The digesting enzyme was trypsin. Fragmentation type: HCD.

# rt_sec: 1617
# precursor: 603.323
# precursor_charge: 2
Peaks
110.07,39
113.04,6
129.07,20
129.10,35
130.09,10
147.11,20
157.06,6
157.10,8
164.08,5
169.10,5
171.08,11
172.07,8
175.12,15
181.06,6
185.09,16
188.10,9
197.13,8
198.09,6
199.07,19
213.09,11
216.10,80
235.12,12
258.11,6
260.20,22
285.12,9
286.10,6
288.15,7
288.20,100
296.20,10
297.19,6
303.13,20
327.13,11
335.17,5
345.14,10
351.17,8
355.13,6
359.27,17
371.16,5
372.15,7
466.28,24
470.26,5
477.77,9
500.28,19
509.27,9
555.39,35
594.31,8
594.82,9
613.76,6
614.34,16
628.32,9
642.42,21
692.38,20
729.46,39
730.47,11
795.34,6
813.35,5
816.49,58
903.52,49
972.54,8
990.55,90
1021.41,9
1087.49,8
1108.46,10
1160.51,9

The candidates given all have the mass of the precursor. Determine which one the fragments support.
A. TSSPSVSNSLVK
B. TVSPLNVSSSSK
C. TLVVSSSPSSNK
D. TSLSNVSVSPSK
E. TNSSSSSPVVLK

Candidate E, TNSSSSSPVVLK.

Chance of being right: 0.99
Labelled peaks: 129.10 y(1)-18 | 130.09 y(1)-17 | 147.11 y(1) | 157.10 internal-SP-28 | 185.09 internal-SP | 188.10 a(2) | 197.13 internal-PV | 198.09 b(2)-18 | 199.07 b(2)-17 | 216.10 b(2) | 260.20 y(2) | 285.12 b(3)-18 | 286.10 b(3)-17 | 296.20 internal-PVV | 303.13 b(3) | 359.27 y(3) | 372.15 b(4)-18 | 555.39 y(5) | 594.31 parent-18(2+) | 642.42 y(6) | 729.46 y(7) | 816.49 y(8) | 903.52 y(9) | 972.54 y(10)-18 | 990.55 y(10)